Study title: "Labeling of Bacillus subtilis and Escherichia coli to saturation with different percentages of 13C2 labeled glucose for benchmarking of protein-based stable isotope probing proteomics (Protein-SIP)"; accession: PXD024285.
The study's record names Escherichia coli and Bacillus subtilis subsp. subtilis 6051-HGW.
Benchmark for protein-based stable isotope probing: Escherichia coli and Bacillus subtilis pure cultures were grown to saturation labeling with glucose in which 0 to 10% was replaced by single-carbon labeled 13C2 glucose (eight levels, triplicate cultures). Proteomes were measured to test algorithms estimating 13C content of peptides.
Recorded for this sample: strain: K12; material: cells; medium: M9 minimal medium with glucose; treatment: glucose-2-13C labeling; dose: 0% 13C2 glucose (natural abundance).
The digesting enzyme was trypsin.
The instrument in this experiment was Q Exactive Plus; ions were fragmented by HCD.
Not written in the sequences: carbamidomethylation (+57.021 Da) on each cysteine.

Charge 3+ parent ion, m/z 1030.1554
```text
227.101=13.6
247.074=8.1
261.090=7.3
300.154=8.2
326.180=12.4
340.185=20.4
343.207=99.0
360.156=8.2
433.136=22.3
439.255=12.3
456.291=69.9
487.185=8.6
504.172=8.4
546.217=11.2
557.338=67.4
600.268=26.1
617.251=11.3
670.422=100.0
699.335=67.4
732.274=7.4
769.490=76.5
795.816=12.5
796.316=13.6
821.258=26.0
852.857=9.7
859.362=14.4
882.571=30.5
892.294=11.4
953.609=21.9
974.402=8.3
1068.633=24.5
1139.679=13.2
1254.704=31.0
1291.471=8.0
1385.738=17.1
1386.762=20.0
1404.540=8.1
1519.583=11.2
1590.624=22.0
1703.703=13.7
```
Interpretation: MEPELVCDSDDLDALMDADALVITLPAR (99%)
Chemical formula: C130H214N32O48S3 | Precursor mass error: -0.2 ppm | Share of listed intensity explained: 85% | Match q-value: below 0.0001 | Protein match: Protein YeeZ (yeeZ, P0AD13) | Protein positions: 52-79 | Organism: Escherichia coli | Precursor neutral mass: 3087.444 Da | Order taken from the database: M1-E2, P3-E4, D8-D11, L12-D13, P26-R28
Annotation: 670.422 y6+, 343.207 y3+, 769.490 y7+, 456.291 y4+, 557.338 y5+, 699.335 b6+, 1254.704 y12+, 882.571 y8+, 600.268 b5+, 1068.633 y10+, 433.136 int MDAD, 1590.624 b14+, 953.609 y9+, 340.185 int PEL, 1385.738 y13+, 859.362 b7+, 1703.703 b15+, 227.101 int EP, 1139.679 y11+, 326.180 y3-NH3+, 439.255 int PELV, 1519.583 b13+, 487.185 b4+, 360.156 int LMD, 300.154 int LDA, 247.074 int MD, 1291.471 b11+, 261.090 b2+